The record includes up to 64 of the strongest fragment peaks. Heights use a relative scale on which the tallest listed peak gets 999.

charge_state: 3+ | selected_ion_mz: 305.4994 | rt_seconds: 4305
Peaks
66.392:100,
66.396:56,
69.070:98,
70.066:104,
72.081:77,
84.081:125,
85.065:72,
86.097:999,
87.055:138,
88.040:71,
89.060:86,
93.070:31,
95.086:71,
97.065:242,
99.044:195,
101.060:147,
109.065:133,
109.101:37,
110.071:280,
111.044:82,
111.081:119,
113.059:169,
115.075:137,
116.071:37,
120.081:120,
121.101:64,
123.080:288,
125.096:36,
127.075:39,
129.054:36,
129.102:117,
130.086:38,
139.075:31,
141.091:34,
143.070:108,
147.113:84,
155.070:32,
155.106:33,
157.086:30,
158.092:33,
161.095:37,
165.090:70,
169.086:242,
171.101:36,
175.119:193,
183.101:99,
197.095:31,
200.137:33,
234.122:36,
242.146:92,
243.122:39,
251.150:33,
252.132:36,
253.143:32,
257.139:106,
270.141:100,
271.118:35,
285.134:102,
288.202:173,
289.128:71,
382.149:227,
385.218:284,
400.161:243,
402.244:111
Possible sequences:
* HFDLNLR	secure
Formula: C41H63N13O11 | Monoisotopic mass: 913.4770 Da | Precursor error: -0.7 ppm | Matched intensity: 44% | Cleavages seen: 5 of 6 | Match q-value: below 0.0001 | Protein's organism: Mus musculus
Marked peaks: 175.119 -> y(1), 288.202 -> y(2), 402.244 -> y(3), 285.134 -> b(2), 143.070 -> b(2) 2+, 400.161 -> b(3), 158.092 -> y(1)-NH3, 385.218 -> y(3)-NH3, 382.149 -> b(3)-H2O, 257.139 -> a(2), 86.097 -> Imm-L/I, 87.055 -> Imm-N, 88.040 -> Imm-D, 110.071 -> Imm-H, 120.081 -> Imm-F

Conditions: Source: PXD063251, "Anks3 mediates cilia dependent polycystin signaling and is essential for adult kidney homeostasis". The sample material stems from Mus musculus. The protease used was trypsin. The peptides were measured on Q Exactive Plus.